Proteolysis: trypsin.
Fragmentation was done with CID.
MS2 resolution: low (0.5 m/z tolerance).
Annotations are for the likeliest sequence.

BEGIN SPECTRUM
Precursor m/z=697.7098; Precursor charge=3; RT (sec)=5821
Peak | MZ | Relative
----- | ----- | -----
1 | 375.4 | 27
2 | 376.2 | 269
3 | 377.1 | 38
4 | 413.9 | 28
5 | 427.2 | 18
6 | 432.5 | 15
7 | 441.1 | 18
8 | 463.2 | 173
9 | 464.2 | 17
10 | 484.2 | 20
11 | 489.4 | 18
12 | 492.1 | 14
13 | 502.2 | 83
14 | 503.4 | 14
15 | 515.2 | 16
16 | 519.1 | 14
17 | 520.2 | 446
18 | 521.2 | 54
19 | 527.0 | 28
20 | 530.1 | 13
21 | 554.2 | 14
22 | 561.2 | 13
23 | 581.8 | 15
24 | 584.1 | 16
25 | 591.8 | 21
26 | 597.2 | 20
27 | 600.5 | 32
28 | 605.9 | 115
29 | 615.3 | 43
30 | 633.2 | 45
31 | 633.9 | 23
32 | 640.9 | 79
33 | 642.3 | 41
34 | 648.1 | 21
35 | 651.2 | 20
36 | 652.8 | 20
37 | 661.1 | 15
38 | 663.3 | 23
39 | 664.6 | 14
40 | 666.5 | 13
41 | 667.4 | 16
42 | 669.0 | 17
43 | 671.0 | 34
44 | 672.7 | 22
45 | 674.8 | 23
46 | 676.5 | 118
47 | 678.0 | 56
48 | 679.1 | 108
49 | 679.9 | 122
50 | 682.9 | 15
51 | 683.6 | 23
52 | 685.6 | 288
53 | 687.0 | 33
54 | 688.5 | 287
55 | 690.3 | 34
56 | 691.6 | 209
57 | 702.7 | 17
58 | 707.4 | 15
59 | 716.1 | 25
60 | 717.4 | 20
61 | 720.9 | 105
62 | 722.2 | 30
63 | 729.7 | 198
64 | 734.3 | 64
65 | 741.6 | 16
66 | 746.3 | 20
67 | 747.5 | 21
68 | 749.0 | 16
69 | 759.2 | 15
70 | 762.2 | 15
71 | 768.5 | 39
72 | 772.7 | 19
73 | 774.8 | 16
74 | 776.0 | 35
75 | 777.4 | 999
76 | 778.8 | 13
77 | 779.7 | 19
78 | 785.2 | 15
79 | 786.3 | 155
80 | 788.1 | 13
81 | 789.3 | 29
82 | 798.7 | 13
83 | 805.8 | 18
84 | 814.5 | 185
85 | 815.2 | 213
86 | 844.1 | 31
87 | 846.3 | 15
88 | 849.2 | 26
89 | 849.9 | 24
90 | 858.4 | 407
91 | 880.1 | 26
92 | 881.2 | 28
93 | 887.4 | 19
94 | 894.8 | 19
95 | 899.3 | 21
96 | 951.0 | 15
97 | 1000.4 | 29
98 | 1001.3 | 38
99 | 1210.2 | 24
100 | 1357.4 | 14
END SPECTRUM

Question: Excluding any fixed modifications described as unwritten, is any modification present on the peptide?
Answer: Yes. Modification entry: a TMT 6/10/11-plex tag on the N-terminus and a TMT 6/10/11-plex tag on K15.

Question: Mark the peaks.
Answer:
777.4: b12-H2O++
520.2: y3
858.4: b14++
376.2: y1
815.2: b13++
691.6: precursor-H2O+++
729.7: b11++
463.2: y2
786.3: b12++
679.9: y10++
676.5: b4
605.9: b9++
679.1: b10++
720.9: b11-H2O++
502.2: y3-H2O
734.3: y5
521.2: y3 13C
633.2: y4
615.3: y4-H2O
377.1: y1 13C
484.2: b7++
464.2: y2 13C

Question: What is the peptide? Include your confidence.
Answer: [+229.1629]-IADFGFSNEFTLGSK[+229.1629]
Probability: 0.99

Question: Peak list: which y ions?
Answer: y1, y2, y3, y4, y5 and y10.

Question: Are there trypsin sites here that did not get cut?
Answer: None were missed.